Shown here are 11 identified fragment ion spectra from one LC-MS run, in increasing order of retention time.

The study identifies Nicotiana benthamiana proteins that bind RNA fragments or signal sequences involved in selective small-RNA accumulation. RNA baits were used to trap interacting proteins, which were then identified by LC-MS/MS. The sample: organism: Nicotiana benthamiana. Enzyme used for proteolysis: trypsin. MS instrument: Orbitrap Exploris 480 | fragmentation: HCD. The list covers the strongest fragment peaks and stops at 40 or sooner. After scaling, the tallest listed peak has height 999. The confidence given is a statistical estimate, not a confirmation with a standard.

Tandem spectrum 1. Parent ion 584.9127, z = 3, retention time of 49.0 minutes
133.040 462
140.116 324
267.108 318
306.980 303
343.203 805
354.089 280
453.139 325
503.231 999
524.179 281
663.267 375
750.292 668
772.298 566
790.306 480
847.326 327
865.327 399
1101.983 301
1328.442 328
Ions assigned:
343.203 y3
503.231 y4
750.292 y6
790.306 b7
772.298 b7-H2O
133.040 C(cam) immonium
Candidate sequences:
* MAEHSSFVNSC[Carbamidomethyl]C[Carbamidomethyl]PAR (confidence 90%)
PTMs: carbamidomethylation on C11 and carbamidomethylation on C12; Error: -0.9 ppm; Matched intensity: 53%

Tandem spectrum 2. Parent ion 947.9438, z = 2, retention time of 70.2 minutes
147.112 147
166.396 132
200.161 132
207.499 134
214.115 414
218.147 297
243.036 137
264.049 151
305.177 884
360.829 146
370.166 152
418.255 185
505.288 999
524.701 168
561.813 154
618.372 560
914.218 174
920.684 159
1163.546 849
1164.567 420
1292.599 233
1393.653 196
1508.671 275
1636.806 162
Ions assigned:
147.112 y1
218.147 y2
305.177 y3
418.255 y4
505.288 y5
618.372 y6
1163.546 y11
1292.599 y12
1393.653 y13
214.115 b2
370.166 b4-H2O
Candidate sequences:
* VNSSNTEGDNC[Carbamidomethyl]VISISAK (confidence 90%)
PTMs: carbamidomethylation on C11; Error: -0.4 ppm; Matched intensity: 68%

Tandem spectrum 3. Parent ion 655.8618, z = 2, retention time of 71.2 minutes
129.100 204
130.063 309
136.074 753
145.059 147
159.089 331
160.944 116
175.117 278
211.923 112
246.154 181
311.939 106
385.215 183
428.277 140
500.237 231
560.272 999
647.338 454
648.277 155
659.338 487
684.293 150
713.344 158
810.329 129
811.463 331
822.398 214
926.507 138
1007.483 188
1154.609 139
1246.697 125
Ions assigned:
175.117 y1
811.463 y8
926.507 y9
1154.609 y11
385.215 b3
500.237 b4
713.344 b6
647.338 parent-NH3^2
Candidate sequences:
* RLDDVNPVGLGR (confidence 90%)
PTMs: none; Error: -0.9 ppm; Matched intensity: 28%

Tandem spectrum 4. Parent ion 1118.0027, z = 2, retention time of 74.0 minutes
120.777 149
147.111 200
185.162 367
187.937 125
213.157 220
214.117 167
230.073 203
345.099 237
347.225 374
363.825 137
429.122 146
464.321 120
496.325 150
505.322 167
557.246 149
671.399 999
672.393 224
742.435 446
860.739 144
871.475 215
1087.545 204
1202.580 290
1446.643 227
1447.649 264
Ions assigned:
147.111 y1
347.225 y3
671.399 y6
742.435 y7
871.475 y8
1087.545 y10
1202.580 y11
1446.643 y13
213.157 b2
557.246 b5
185.162 a2
214.117 int VN
230.073 int ND
345.099 int NDD
1447.649 y13 isotope
Candidate sequences:
* IVNDDTMDEDSEEAPQVTVK (confidence 99%)
PTMs: none; Error: +0.5 ppm; Matched intensity: 77%

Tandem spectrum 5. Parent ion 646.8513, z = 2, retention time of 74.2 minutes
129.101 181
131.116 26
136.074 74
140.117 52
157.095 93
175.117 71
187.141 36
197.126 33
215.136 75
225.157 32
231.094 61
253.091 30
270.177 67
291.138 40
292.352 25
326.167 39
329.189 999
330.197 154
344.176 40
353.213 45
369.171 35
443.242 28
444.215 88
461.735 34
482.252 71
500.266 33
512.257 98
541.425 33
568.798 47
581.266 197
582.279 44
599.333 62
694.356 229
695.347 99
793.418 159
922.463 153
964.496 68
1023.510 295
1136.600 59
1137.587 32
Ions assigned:
175.117 y1
329.189 y3
444.215 y4
581.266 y5
694.356 y6
793.418 y7
922.463 y8
461.735 y8^2
1023.510 y9
512.257 y9^2
1136.600 y10
568.798 y10^2
157.095 b2
270.177 b3
500.266 b5
599.333 b6
964.496 b9
353.213 b4-H2O
482.252 b5-H2O
129.101 a2
187.141 int IT-CO
197.126 int IT-H2O
215.136 int IT
231.094 int TE
253.091 int HD
326.167 int ITE-H2O
344.176 int ITE
443.242 int VITE
Candidate sequences:
* GVITEVIHDPGR (confidence 99%)
PTMs: none; Error: -0.3 ppm; Matched intensity: 84%

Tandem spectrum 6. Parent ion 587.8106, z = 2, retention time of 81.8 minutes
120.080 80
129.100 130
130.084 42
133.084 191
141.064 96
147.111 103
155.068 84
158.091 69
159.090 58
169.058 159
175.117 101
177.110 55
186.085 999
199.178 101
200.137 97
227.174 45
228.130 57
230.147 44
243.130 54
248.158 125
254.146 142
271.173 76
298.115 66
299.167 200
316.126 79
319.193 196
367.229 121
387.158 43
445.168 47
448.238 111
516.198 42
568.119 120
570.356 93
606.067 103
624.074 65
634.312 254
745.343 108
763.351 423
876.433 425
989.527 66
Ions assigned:
147.111 y1
248.158 y2
319.193 y3
448.238 y4
634.312 y5
763.351 y6
876.433 y7
989.527 y8
186.085 b2
299.167 b3
129.100 y1-H2O
130.084 y1-NH3
230.147 y2-H2O
745.343 y6-H2O
169.058 b2-NH3
158.091 a2
271.173 a3
199.178 int II-CO
200.137 int NI-CO
227.174 int II
228.130 int NI
243.130 int IE
298.115 int EW-H2O
316.126 int EW
387.158 int WEA
445.168 int EWE
516.198 int EWEA
159.090 W immonium
Candidate sequences:
* ANIIEWEATK (confidence 99%)
PTMs: none; Error: +3.1 ppm; Matched intensity: 77%

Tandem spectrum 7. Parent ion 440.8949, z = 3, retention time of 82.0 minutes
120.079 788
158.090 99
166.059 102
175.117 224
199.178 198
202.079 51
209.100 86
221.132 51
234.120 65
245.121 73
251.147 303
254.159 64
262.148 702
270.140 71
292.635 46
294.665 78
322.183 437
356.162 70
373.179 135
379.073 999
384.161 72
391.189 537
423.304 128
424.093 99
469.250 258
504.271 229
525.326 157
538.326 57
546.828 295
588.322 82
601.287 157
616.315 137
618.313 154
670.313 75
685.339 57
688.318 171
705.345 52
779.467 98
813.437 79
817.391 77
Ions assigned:
175.117 y1
262.148 y2
391.189 y3
504.271 y4
618.313 y5
705.345 y6
251.147 b2
322.183 b3
469.250 b4
616.315 b5
817.391 b7
158.090 y1-NH3
245.121 y2-NH3
373.179 y3-H2O
601.287 y5-NH3
688.318 y6-NH3
685.339 b6-H2O
588.322 a5
202.079 int SN
209.100 int HA
120.079 F immonium
Candidate sequences:
* IHAFFSNLESR (confidence 99%)
PTMs: none; Error: +0.5 ppm; Matched intensity: 63%

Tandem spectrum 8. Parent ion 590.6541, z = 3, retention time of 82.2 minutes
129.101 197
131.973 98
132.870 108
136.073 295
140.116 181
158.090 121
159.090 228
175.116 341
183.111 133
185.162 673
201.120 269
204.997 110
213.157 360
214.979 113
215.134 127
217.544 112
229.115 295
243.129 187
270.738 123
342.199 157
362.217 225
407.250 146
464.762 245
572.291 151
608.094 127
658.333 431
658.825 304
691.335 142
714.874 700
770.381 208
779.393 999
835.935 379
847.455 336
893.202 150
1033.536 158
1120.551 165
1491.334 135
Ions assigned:
175.116 y1
407.250 y7^2
464.762 y8^2
658.333 y12^2
714.874 y13^2
779.393 y14^2
835.935 y15^2
213.157 b2
342.199 b3
158.090 y1-NH3
770.381 y14-H2O^2
185.162 a2
243.129 int LE
Candidate sequences:
* VLELNASDDRGINVVR (confidence 90%)
PTMs: none; Error: -1.5 ppm; Matched intensity: 54%

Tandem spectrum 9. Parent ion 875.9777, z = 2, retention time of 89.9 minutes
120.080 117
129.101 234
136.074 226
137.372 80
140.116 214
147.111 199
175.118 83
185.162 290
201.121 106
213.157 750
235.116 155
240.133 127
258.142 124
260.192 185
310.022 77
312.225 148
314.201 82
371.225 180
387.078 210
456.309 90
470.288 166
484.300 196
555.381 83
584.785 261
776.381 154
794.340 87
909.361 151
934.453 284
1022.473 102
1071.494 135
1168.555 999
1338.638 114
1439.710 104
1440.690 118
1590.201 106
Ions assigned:
147.111 y1
260.192 y2
776.381 y6
934.453 y8
1071.494 y9
1168.555 y10
584.785 y10^2
1439.710 y13
213.157 b2
312.225 b3
470.288 b5
129.101 y1-H2O
185.162 a2
201.121 int VT
235.116 int PH
240.133 int VTG-H2O
258.142 int VTG
314.201 int LVT
371.225 int LVTG
Candidate sequences:
* VLVTGLPHSASWQDLK (confidence 99%)
PTMs: none; Error: -0.3 ppm; Matched intensity: 69%

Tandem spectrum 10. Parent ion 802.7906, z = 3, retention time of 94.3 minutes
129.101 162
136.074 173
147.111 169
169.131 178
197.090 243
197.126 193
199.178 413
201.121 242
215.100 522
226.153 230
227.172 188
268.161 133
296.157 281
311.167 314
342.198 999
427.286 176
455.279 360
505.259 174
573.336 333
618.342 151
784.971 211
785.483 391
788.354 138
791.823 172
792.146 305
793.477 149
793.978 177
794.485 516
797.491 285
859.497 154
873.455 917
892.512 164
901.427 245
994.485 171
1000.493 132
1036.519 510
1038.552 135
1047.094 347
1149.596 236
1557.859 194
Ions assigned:
147.111 y1
573.336 y5
859.497 y8
1557.859 y14
1047.094 y19^2
215.100 b2
129.101 y1-H2O
197.090 b2-H2O
296.157 b3-H2O
311.167 int PVN
Candidate sequences:
* [Acetyl]-ATVPVNPKPFLNNLTGKPVMVK (confidence 90%)
PTMs: acetylation on the N-terminus; Error: -0.2 ppm; Matched intensity: 24%

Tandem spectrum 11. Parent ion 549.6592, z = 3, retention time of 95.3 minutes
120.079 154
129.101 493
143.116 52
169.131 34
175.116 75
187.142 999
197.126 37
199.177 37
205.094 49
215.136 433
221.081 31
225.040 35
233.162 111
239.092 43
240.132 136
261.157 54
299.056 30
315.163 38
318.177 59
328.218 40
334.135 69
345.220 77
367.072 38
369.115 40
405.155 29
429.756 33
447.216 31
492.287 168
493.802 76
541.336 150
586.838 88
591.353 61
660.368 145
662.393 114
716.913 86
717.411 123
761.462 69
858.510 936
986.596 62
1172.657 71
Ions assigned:
175.116 y1
345.220 y3
492.287 y4
591.353 y5
662.393 y6
761.462 y7
858.510 y8
429.756 y8^2
986.596 y9
493.802 y9^2
1172.657 y11
586.838 y11^2
660.368 y12^2
716.913 y13^2
215.136 b2
328.218 b3
197.126 b2-H2O
187.142 a2
205.094 int FG
233.162 int LF-CO
261.157 int LF
315.163 int GEK
318.177 int LFG
334.135 int FGE
447.216 int LFGE
120.079 F immonium
717.411 y13^2 isotope
Candidate sequences:
* TLLFGEKPVAVFGIR (confidence 99%)
PTMs: none; Error: +0.1 ppm; Matched intensity: 79%